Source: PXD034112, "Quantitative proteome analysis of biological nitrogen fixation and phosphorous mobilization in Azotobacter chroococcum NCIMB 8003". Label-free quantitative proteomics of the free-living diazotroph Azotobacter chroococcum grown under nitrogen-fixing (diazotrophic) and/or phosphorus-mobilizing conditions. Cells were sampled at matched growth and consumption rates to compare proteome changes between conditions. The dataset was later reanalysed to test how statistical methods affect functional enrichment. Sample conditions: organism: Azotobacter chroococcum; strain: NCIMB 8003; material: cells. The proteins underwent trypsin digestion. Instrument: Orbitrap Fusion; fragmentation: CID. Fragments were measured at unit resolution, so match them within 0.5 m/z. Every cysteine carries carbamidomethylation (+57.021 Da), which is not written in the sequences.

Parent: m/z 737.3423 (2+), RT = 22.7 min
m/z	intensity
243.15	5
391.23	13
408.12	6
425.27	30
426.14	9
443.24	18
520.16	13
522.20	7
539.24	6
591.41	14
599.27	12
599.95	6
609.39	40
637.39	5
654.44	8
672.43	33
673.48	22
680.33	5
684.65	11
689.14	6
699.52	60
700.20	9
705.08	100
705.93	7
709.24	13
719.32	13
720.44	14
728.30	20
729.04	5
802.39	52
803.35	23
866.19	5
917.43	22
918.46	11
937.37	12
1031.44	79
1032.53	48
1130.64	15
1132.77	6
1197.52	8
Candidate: GGQTVNDPNAEESR (prob. 99%)
Formula: C57H92N20O26 | Cleavages seen: 11 of 13 | Precursor neutral mass: 1472.670 Da
Fragment ions: 243.15 -> b3, 391.23 -> y3, 425.27 -> b5-18, 443.24 -> b5, 520.16 -> y4, 539.24 -> b6-18, 591.41 -> y5, 654.44 -> b7-18, 672.43 -> b7, 680.33 -> y12^2+, 705.08 -> y6, 705.93 -> y6 M+1, 709.24 -> y13^2+, 728.30 -> p-18^2+, 802.39 -> y7, 803.35 -> y7 M+1, 866.19 -> b9-17, 917.43 -> y8, 918.46 -> y8 M+1, 937.37 -> b10-17, 1031.44 -> y9, 1032.53 -> y9 M+1, 1130.64 -> y10